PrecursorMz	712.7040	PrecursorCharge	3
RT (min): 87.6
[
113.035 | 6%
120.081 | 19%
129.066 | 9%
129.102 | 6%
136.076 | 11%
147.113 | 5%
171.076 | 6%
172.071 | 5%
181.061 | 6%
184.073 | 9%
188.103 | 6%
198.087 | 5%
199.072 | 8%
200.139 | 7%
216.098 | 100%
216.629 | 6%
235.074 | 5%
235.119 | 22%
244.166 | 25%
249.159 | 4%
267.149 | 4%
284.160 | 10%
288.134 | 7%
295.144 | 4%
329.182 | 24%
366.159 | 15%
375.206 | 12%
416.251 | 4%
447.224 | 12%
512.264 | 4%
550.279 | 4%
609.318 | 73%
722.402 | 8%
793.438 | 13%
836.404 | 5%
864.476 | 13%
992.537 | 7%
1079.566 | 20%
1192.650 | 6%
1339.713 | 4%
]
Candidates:
  TNLYGTFFLSQAAIPHMPK | 0.99
Share of listed intensity explained: 80%
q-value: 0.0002
Protein: Reductases with broad range of substrate specificities (A0A0F7SFW9)
Organism: Phaffia rhodozyma
Precursor neutral mass: 2135.090 Da
Peak identities:
mz,ion
120.081,F immonium
129.102,y1-H2O
136.076,Y immonium
147.113,y1
188.103,a2
198.087,b2-H2O
199.072,b2-NH3
216.098,b2
235.119,internal PH
244.166,y2
267.149,internal FF-CO
295.144,internal FF
329.182,b3
366.159,internal PHM
375.206,y3
512.264,y4
609.318,y5
722.402,y6
793.438,y7
864.476,y8
992.537,y9
1079.566,y10
1192.650,y11
1339.713,y12

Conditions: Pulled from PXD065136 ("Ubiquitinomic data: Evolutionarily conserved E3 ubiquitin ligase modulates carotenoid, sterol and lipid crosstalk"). Sample species: Phaffia rhodozyma. Sample details: strain: CBS 6938; genotype: wild type; material: cells; time: 12 h culture; extract: K-ε-GG ubiquitin remnant peptide enrichment. The digesting enzyme was trypsin. For these measurements the instrument was Q Exactive HF-X and fragmentation was done by HCD.